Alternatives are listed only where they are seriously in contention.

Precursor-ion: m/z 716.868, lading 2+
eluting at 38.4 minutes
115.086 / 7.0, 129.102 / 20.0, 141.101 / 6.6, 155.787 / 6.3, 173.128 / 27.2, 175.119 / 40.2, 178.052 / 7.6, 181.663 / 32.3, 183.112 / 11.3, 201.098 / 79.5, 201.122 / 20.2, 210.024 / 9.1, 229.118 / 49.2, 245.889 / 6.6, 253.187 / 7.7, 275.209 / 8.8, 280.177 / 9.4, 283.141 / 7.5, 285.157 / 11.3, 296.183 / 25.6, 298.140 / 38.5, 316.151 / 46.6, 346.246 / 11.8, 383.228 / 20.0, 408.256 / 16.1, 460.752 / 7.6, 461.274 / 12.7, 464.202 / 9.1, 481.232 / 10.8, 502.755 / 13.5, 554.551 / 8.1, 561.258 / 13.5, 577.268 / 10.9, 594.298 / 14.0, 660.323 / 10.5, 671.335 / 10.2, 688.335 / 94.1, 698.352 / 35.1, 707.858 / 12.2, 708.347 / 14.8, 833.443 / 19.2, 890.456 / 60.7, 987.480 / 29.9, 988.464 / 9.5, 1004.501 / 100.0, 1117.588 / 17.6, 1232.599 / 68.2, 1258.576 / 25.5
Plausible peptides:
#1 LDSINGGSVEDAKK (prob. 0.99)
Modifications: none
Calculated monoisotopic mass: 1431.7205 Da
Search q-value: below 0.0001
From protein: Transcription termination factor Rho (rho, P9WHF3)
Taxon: Mycobacterium tuberculosis
Precursor neutral mass: 1431.721 Da
Stretches of unproven order: G7-E10
Ions assigned:
  275.209 y2 +KK
  346.246 y3 +A
  461.274 y4 +D
  833.443 y8
  890.456 y9 +G
  1004.501 y10 +N
  502.755 y10^2+
  1117.588 y11 +I
  660.323 y13^2+ +DS
  229.118 b2 +LD
  316.151 b3 +S
  129.102 y1-H2O
  987.480 y10-NH3
  594.298 y12-NH3^2+
  298.140 b3-H2O
  201.122 a2
  707.858 prec-H2O^2+
  708.347 prec-NH3^2+
  285.157 int. ING

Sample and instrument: Sample origin: Mycobacterium tuberculosis H37Rv. Enzyme used for proteolysis: trypsin. MS used: Orbitrap Eclipse.